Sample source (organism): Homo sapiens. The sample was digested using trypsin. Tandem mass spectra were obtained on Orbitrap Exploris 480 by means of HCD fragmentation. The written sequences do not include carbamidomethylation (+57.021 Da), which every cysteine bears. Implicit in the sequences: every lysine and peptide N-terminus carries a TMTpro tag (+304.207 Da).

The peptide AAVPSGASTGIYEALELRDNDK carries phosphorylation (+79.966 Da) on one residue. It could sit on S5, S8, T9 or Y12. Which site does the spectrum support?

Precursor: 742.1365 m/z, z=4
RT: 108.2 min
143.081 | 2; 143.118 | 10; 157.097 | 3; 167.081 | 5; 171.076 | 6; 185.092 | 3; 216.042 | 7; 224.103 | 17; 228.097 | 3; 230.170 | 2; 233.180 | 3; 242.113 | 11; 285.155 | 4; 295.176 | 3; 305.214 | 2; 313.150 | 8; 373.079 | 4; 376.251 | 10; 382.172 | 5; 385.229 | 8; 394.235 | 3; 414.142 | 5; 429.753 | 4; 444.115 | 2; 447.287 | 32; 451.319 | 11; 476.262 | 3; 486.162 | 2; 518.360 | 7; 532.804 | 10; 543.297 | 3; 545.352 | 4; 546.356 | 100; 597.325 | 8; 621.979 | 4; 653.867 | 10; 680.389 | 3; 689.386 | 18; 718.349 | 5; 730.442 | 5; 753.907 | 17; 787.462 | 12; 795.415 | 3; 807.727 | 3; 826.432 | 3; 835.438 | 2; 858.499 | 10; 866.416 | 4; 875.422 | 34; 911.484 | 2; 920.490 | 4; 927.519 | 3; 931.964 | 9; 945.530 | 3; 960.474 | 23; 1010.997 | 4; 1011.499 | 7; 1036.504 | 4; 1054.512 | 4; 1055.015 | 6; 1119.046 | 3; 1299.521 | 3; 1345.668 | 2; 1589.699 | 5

Judged by y(11)²⁺ at 875.422, y(12)²⁺ at 931.964 and y(13)²⁺ at 960.474, the fit is to Y12 and not to T9. The modification must be on Y12, not on S8, to fit y(11)²⁺ at 875.422, y(12)²⁺ at 931.964 and y(13)²⁺ at 960.474. The observation of b(6) at 787.462, y(11)²⁺ at 875.422 and y(13)²⁺ at 960.474 is consistent with Y12 and inconsistent with S5. Y12 is the modified position, so the peptide reads AAVPSGASTGIY(+79.97)EALELRDNDK.

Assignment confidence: highly likely, 95%
Marked peaks:
b(3): 546.356
y(11)²⁺: 875.422
b(2): 447.287
y(13)²⁺: 960.474
y(9)²⁺: 689.386
PSG-H2O internal: 224.103
y(10)²⁺: 753.907
b(6): 787.462
PSG internal: 242.113
y(1): 451.319
y(6)²⁺: 532.804
y(8)²⁺: 653.867
b(7): 858.499
b(1): 376.251
y(12)²⁺: 931.964
y(7)²⁺: 597.325
PSGA internal: 313.150
y(14)²⁺+i: 1011.499
immonium Y(ph): 216.042
a(3): 518.360
y(15)²⁺+i: 1055.015
PS-H2O internal: 167.081
GIY(+79.97) internal: 414.142
b(5): 730.442
y(14)²⁺: 1010.997
Y(+79.97)E internal: 373.079
y(15)²⁺: 1054.512
y(11)-H2O²⁺: 866.416
y(5)²⁺: 476.262
y(3): 680.389
PS-CO internal: 157.097
b(8)-H2O: 927.519
PS internal: 185.092
y(4): 795.415
b(8): 945.530
Y(+79.97)EA internal: 444.115
intact tag: 305.214
IY(+79.97)E internal: 486.162